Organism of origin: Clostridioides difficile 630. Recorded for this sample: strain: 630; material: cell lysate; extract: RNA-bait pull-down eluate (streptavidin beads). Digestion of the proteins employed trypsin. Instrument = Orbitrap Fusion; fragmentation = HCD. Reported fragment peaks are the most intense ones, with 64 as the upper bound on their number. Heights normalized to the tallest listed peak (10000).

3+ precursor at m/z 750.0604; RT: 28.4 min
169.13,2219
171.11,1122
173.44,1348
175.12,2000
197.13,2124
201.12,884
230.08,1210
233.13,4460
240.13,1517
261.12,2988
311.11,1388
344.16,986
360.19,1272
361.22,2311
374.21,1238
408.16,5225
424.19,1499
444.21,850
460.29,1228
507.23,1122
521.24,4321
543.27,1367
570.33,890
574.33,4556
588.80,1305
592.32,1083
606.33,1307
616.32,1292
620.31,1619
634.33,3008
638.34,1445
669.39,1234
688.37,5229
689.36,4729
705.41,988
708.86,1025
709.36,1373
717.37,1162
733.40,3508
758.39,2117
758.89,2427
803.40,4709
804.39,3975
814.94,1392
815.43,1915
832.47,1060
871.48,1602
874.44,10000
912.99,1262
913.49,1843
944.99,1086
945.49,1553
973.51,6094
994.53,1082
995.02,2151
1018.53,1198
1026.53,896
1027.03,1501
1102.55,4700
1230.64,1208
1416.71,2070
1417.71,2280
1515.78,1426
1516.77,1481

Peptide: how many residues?
Number of residues: 20.

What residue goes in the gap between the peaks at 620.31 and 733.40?
The observed gap, 113.09, agrees with the residue mass of leucine or isoleucine (L/I), 113.08.

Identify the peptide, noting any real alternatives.
  VPYM(+15.99)LIVGEKEVADNNVSVR, 99%

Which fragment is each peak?
a2 (169.13); VA internal (171.11); y1 (175.12); b2 (197.13); PY-CO internal (233.13); PY internal (261.12); YM(+15.99) internal (311.11); b3 (360.19); y3 (361.22); M(+15.99)LI internal (374.21); PYM(+15.99) internal (408.16); YM(+15.99)L internal (424.19); GEKE internal (444.21); y4 (460.29); b4 (507.23); PYM(+15.99)L internal (521.24); y5 (574.33); a5 (592.32); b5 (620.31); PYM(+15.99)LI internal (634.33); b11(2+) (638.34); b6-CH4SO (669.39); y6 (688.37); a6 (705.41); y13(2+) (708.86); y13(2+) M+1 (709.36); b6 (733.40); y14(2+) (758.39); y14(2+) M+1 (758.89); y7 (803.40); y15(2+) (814.94); y15(2+) M+1 (815.43); b7 (832.47); y16(2+) (871.48); y8 (874.44); y17-CH4SO(2+) (912.99); y17-CH4SO(2+) M+1 (913.49); y17(2+) (944.99); y17(2+) M+1 (945.49); y9 (973.51); y18-CH4SO(2+) (994.53); b9 (1018.53); y18(2+) (1026.53); y18(2+) M+1 (1027.03); y10 (1102.55); y11 (1230.64); y13 (1416.71); y13 M+1 (1417.71); y14 (1515.78); y14 M+1 (1516.77)